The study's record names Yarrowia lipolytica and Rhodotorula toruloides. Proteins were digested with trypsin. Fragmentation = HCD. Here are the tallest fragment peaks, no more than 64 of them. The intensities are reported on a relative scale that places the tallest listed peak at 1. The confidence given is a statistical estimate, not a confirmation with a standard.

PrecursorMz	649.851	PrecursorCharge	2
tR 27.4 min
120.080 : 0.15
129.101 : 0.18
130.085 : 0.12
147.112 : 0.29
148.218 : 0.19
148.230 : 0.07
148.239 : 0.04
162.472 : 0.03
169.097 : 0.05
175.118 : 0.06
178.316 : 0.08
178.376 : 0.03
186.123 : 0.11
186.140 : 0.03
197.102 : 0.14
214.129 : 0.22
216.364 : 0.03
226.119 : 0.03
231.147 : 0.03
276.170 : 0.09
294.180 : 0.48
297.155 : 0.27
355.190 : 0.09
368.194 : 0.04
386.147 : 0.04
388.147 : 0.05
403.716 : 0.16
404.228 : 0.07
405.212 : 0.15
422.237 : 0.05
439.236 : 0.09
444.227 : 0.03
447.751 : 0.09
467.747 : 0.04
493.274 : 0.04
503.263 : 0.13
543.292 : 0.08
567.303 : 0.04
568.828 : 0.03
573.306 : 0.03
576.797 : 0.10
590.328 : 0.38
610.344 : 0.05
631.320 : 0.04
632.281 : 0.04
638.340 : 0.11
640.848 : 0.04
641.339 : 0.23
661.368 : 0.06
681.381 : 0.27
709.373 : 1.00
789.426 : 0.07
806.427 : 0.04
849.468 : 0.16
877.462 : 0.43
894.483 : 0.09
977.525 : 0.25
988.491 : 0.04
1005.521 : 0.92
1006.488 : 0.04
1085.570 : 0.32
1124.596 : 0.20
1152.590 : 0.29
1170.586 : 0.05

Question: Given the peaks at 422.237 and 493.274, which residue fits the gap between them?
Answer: A difference of 71.037 is observed; it matches alanine (A), residue mass 71.037.

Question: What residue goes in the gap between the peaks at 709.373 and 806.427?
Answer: The interval measures 97.054 and matches proline (P), residue mass 97.053.

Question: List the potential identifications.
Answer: GRPGAAGAAPAQFK
Estimated confidence: 99%
Next best: none in contention

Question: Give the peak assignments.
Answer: 147.112: y1, 294.180: y2, 422.237: y3, 493.274: y4, 590.328: y5, 661.368: y6, 789.426: y8, 1085.570: y12, 543.292: y12(2+), 214.129: b2, 439.236: b5, 567.303: b7, 638.340: b8, 709.373: b9, 355.190: b9(2+), 806.427: b10, 403.716: b10(2+), 877.462: b11, 1005.521: b12, 503.263: b12(2+), 1152.590: b13, 576.797: b13(2+), 129.101: y1-18, 130.085: y1-17, 276.170: y2-18, 404.228: y3-18, 405.212: y3-17, 573.306: y5-17, 197.102: b2-17, 988.491: b12-17, 610.344: a8, 681.381: a9, 849.468: a11, 977.525: a12, 1124.596: a13, 640.848: prec-18(2+), 641.339: prec-17(2+), 169.097: int(AP), 226.119: int(PGA), 297.155: int(PAQ), 368.194: int(APAQ), 120.080: imm(F)

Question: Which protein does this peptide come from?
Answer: Ras family-domain containing protein (AAT19DRAFT_15883, A0A2T0A586, Rhodotorula toruloides), residues 192 to 205; number of other genes with the same peptide: 1.

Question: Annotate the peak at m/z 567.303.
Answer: What appears at m/z 567.303 is b7, namely the first 7 residues (GRPGAAG), charge 1+.